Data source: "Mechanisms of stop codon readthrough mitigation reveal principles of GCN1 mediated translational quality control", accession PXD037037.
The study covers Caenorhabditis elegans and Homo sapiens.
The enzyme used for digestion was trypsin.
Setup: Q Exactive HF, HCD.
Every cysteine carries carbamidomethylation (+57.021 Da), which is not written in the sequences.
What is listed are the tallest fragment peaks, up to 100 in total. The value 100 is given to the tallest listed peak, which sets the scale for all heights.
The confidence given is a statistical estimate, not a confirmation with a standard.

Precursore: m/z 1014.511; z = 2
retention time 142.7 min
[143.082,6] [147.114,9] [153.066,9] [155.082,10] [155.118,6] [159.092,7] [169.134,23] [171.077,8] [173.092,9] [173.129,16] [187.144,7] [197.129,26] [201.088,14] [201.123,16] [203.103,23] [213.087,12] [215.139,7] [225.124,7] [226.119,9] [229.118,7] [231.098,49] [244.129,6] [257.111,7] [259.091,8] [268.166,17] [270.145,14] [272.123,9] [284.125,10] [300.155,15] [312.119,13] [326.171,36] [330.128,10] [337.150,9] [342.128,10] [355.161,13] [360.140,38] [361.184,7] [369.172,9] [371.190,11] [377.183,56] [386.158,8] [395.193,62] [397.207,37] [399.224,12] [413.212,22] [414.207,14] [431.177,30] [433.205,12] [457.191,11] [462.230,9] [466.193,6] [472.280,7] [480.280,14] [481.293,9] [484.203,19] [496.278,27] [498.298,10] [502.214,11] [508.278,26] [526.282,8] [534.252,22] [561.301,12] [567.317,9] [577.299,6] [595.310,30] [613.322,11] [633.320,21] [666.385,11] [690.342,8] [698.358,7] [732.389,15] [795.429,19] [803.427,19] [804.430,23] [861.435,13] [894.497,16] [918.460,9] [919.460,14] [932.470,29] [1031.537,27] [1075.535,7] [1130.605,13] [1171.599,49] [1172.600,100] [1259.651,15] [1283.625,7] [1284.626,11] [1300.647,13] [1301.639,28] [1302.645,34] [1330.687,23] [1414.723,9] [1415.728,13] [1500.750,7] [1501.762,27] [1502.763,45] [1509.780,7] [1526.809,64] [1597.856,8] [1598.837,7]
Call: TEEAAPVAEVVAEVVTNGDK (confidence 0.99)
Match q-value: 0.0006
Species: Caenorhabditis elegans
Measured neutral mass: 2027.007 Da
Residues whose order the peaks leave open: T1-E2, P6-V7, N17-D19
Assignments: y15 (1526.809) | b2 (231.098) | b3 (360.140) | int(PVAE) (397.207) | b4 (431.177) | y9 (932.470) | int(PVAEV) (496.278) | y10 (1031.537) | y13 (1330.687) | a2 (203.103) | y5 (534.252) | y6 (633.320) | b5-H2O (484.203) | int(APV) (268.166) | y7 (732.389) | int(VAE) (300.155) | y12 (1259.651) | y8 (861.435) | int(EEA-H2O) (312.119) | y11 (1130.605) | int(VAEV) (399.224) | b2-H2O (213.087) | y4 (433.205) | b5 (502.214) | int(EEA) (330.128) | b3-H2O (342.128) | int(EAA) (272.123) | y1 (147.114) | y16 (1597.856) | y15-NH3 (1509.780) | y2-H2O (244.129)